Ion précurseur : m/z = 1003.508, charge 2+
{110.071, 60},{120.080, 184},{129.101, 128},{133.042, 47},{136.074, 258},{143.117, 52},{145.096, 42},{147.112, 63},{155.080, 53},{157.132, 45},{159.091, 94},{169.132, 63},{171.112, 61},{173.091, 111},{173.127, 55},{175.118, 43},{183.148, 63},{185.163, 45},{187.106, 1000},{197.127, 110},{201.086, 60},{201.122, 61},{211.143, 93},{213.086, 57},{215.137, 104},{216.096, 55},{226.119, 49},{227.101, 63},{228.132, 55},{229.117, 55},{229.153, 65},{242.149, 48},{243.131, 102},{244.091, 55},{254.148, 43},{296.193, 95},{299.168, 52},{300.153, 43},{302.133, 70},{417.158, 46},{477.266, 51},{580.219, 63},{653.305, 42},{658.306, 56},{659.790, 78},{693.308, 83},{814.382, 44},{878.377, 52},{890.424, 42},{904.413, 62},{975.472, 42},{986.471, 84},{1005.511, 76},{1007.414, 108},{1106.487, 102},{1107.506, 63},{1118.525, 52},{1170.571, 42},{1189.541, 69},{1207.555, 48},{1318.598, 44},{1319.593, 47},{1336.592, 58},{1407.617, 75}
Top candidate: TAEDYLGQEVTEAVITVPA (99%)
Modifications: none
Chemical formula: C88H140N20O33
Calculated mass: 2004.9892 Da
Intensity explained: 57%
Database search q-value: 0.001
Precursor neutral mass: 2005.001 Da
Peptide ends: one end was not made by the enzyme
Residues the ladder does not order: T1-A2, G7-Q8, V14-V17, P18-A19
Identified fragments:
m/z 136.074: immonium Y
m/z 143.117: int LG-CO
m/z 145.096: a2
m/z 155.080: b2-H2O
m/z 169.132: int VP-CO
m/z 171.112: int LG
m/z 173.091: b2
m/z 173.127: int VT-CO
m/z 187.106: y2
m/z 197.127: int VP
m/z 201.086: int AE
m/z 201.122: int VT
m/z 215.137: int IT
m/z 229.117: int EV
m/z 299.168: int LGQ
m/z 300.153: int EAV
m/z 302.133: b3
m/z 417.158: b4
m/z 580.219: b5
m/z 693.308: b6
m/z 878.377: b8
m/z 1007.414: b9
m/z 1106.487: b10
m/z 1189.541: b11-H2O
m/z 1207.555: b11
m/z 1318.598: b12-H2O
m/z 1319.593: b12-H2O isotope
m/z 1336.592: b12
m/z 1407.617: b13

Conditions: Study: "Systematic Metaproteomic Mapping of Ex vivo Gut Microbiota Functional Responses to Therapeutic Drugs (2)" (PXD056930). Recorded for this sample: organism: human gut metagenome; material: feces (ex vivo cultured gut microbiota). Proteins were cut into peptides with trypsin. The spectra come from Orbitrap Exploris 480, and fragmentation was by HCD.